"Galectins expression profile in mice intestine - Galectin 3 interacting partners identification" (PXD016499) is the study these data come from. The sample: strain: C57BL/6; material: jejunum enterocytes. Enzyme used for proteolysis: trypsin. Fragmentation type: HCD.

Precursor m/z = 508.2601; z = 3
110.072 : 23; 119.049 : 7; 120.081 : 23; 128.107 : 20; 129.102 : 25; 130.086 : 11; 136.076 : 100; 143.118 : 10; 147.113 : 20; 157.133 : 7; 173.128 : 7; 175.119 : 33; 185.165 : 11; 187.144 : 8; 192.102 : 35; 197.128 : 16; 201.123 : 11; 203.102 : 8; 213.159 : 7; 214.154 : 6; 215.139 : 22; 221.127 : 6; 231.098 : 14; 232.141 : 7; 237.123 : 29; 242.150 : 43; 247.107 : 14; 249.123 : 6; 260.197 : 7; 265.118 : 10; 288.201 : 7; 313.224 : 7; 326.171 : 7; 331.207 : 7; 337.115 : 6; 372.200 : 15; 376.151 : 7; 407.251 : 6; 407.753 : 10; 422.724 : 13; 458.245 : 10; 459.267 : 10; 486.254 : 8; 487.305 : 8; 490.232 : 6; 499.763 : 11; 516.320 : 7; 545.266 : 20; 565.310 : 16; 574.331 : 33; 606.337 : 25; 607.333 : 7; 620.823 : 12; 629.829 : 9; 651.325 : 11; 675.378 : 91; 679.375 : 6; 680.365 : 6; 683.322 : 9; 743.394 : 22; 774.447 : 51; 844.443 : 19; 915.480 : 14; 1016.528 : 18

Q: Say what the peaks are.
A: 175.119: y1, 331.207: y3, 459.267: y4, 606.337: y5, 743.394: y6, 372.200: y6++, 844.443: y7, 422.724: y7++, 915.480: y8, 458.245: y8++, 1016.528: y9, 565.310: y10++, 629.829: y11++, 265.118: b2, 499.763: y9-H2O++, 620.823: y11-H2O++, 247.107: b2-H2O, 376.151: b3-H2O, 237.123: a2, 187.144: internal IT-CO, 197.128: internal IT-H2O, 203.102: internal TE-CO, 215.139: internal IT, 231.098: internal TE, 110.072: immonium H, 120.081: immonium F, 136.076: immonium Y

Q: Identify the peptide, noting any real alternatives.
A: YTEITATHFQGVR, very strong
Another precursor seems to contribute: AGIVTSLQAR (2+), giving 242.150: b3, 574.331: y5, 675.378: y6, 774.447: y7